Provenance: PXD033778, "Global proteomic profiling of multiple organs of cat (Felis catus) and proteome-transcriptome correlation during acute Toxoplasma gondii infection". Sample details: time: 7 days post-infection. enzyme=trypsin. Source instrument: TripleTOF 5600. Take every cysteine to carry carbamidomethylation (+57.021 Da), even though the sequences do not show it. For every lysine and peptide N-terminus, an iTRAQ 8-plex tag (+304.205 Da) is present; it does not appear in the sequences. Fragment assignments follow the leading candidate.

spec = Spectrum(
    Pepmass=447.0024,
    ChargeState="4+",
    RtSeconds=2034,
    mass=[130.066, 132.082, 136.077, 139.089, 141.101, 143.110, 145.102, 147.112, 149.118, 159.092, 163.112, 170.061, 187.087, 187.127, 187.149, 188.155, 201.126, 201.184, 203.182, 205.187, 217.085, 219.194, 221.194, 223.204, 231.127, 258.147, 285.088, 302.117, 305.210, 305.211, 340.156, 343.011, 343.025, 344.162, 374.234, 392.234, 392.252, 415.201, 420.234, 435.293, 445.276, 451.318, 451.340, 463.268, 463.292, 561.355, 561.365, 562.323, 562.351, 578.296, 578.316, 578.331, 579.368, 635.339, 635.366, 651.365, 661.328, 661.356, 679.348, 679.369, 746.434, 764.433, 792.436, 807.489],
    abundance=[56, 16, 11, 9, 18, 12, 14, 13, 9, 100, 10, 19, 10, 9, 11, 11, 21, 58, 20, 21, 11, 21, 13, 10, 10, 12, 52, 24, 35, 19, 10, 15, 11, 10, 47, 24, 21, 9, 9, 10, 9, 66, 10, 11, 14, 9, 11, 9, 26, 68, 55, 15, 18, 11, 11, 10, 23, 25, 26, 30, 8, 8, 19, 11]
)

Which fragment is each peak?
y1 +K = 451.318 | y2 +Q = 579.368 | y4 +DI = 807.489 | b1 +S = 392.252 | b3 +AD = 578.316 | b4 +T = 679.348 | b5 +L = 792.436 | y2-H2O = 561.365 | y2-NH3 = 562.351 | b2-H2O = 445.276 | b4-H2O = 661.356 | a2 = 435.293 | a4 = 651.365 | imm(W) = 159.092 | cleaved tag = 305.211

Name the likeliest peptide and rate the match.
SADTLWDIQK - 0.99

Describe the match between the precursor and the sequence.
The calculated m/z comes out at 447.0055, for an error of -7.0 ppm.

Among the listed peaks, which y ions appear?
y1, y2 and y4.

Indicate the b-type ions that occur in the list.
b1, b3, b4 and b5.